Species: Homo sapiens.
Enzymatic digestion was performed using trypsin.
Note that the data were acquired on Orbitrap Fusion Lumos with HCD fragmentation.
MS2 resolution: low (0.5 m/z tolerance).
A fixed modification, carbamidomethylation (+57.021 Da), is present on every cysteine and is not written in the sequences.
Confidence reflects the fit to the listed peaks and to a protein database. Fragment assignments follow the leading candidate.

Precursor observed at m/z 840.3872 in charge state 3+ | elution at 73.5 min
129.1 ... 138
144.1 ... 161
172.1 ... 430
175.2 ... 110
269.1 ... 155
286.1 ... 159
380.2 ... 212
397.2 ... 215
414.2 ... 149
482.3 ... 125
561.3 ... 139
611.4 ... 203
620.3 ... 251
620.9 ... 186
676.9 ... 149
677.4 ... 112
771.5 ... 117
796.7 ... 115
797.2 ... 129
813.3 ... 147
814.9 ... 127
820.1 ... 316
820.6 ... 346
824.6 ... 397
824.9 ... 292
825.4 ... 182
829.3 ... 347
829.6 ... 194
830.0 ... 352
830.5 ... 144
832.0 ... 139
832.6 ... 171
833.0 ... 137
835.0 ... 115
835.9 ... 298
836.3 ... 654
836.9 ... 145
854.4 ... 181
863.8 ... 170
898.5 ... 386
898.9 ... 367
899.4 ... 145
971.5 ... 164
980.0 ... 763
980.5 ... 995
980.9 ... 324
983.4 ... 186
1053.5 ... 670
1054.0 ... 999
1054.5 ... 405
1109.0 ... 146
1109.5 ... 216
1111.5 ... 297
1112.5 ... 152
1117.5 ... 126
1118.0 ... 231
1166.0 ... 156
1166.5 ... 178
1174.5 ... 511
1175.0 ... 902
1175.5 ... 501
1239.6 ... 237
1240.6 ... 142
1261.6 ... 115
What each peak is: y1 +R at 175.2 | y5 at 611.4 | y7 +NE at 854.4 | y8 +E at 983.4 | y9 +Q at 1111.5 | y10 +K at 1239.6 | y10^2+ at 620.3 | y11^2+ +I at 676.9 | y15^2+ at 898.5 | y16^2+ +Y at 980.5 | y17^2+ +F at 1053.5 | y18^2+ +Q at 1117.5 | y19^2+ +N at 1175.0 | b1 +(+43.01)-Q at 172.1 | b2 +N at 286.1 | b3 +Q at 414.2 | b4 +F at 561.3 | y14-H2O^2+ at 832.0 | b2-NH3 at 269.1 | b3-NH3 at 397.2 | b13-H2O^2+ at 824.6 | a1 at 144.1 | y9 M+1 at 1112.5 | y10 M+1 at 1240.6
Proposed peptide: (+43.01)-QNQFYDTQVIKQENESGYER
Conf.: high, 90%
Close rivals: none close
Elemental formula: C107H159N31O40
Calculated mass: 2518.1361 Da
Share of listed intensity explained: 40%
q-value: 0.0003
Stretches of unproven order: D6-V9, N14-E15, S16-E19